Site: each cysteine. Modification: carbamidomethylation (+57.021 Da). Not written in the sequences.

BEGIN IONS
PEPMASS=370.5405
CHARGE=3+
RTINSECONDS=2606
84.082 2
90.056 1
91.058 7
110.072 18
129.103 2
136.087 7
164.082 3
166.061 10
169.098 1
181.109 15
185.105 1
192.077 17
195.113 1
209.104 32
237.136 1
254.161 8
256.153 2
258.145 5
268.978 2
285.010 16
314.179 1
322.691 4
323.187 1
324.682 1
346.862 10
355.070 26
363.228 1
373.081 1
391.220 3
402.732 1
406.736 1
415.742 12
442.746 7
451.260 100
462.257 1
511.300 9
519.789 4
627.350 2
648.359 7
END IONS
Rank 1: AHPRHPRPAA - 0.99
Theoretical neutral mass: 1108.6002 Da; Precursor error: -0.5 ppm; Explained intensity: 65%; Bonds covered: 7 of 9; Protein: Mitochondrial carrier homolog 1 (MTCH1, Q9NZJ7); Species: Homo sapiens; Neutral mass: 1108.600 Da; Order taken from the database: P6-R7, P8-A9
Matched peaks: 90.056 = y1; 258.145 = y3; 511.300 = y5; 256.153 = y5++; 648.359 = y6; 324.682 = y6++; 402.732 = y7++; 451.260 = y8++; 519.789 = y9++; 346.862 = y9+++; 209.104 = b2; 462.257 = b4; 442.746 = y8-NH3++; 181.109 = a2; 169.098 = internal PA; 254.161 = internal PR; 391.220 = internal HPR; 110.072 = H immonium

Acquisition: In terms of species, the sample is from Homo sapiens. Sample details: material: glioblastoma cell line cells. Fragmentation type: HCD.